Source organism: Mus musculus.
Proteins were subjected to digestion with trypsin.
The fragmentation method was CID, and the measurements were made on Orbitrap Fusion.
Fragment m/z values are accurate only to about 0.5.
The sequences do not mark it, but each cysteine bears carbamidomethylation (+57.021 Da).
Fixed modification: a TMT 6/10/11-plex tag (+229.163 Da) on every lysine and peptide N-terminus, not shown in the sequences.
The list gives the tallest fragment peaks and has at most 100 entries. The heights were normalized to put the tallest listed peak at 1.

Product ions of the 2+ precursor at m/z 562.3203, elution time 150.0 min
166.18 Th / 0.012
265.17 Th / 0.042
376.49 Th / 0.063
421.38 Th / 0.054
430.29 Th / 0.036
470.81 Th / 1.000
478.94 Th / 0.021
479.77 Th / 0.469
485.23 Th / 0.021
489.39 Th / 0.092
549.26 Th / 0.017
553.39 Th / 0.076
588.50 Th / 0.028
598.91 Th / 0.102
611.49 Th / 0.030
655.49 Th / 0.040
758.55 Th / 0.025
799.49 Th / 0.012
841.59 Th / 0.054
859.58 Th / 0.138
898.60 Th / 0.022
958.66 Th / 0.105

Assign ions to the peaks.
y1+: 166.18
y2+: 265.17
b4+: 611.49
b5+: 758.55
b6+: 859.58
b7+: 958.66
b6-H2O+: 841.59
p-H2O++: 553.39

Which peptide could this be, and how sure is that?
GPINFTVF
Est. probability: 99%
Other possibilities: none close

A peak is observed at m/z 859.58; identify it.
The peak at m/z 859.58 comes from b6+, that is, the first 6 residues (GPINFT), charge 1+.

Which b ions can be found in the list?
b4, b5, b6 and b7.

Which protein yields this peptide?
Myosin regulatory light chain 2, atrial isoform (Myl7, Q9QVP4), residues 83 to 90 (shared; other genes: 4).

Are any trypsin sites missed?
Zero missed sites.